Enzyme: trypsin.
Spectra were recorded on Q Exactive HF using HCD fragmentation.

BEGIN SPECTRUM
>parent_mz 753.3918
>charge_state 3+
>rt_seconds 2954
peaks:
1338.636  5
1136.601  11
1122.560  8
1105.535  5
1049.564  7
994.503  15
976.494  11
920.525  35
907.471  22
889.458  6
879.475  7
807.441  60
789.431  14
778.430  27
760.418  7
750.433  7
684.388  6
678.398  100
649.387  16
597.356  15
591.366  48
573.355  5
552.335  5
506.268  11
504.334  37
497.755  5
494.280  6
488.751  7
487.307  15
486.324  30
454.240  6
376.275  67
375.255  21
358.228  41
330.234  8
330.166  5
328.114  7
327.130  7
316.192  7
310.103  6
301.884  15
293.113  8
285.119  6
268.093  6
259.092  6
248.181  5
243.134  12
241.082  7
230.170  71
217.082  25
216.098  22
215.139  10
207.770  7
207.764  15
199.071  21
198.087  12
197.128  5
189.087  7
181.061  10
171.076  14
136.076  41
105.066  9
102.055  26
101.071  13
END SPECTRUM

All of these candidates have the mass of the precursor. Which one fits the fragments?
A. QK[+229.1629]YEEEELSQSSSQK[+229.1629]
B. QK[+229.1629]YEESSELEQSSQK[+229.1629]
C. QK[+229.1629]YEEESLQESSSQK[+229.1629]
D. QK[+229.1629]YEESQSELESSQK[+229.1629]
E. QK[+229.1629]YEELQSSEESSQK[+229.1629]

Which one? D, QK[+229.1629]YEESQSELESSQK[+229.1629]. Matched b and y fragment ions: 9 for A, 11 for B, 9 for C, 17 for D and 10 for E.

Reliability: 99%
Assignments: 101.071 a1; 102.055 imm(E); 136.076 imm(Y); 189.087 int ES-CO; 198.087 int SQ-H2O; 199.071 int ES-H2O; 215.139 int EL-CO; 216.098 int SQ; 217.082 int ES; 230.170 intact tag; 241.082 int EE-H2O; 243.134 int EL; 259.092 int EE; 293.113 int YE; 316.192 b3-H2O(2+); 330.166 int SEL; 376.275 y1; 454.240 b5(2+); 486.324 b2; 487.307 y2-NH3; 488.751 b6-H2O(2+); 497.755 b6(2+); 504.334 y2; 573.355 y3-H2O; 591.366 y3; 649.387 b3; 678.398 y4; 750.433 a4; 760.418 b4-H2O; 778.430 b4; 789.431 y5-H2O; 807.441 y5; 879.475 a5; 889.458 b5-H2O; 907.471 b5; 920.525 y6; 976.494 b6-H2O; 994.503 b6; 1049.564 y7; 1105.535 b7-NH3; 1122.560 b7; 1136.601 y8; 1338.636 b9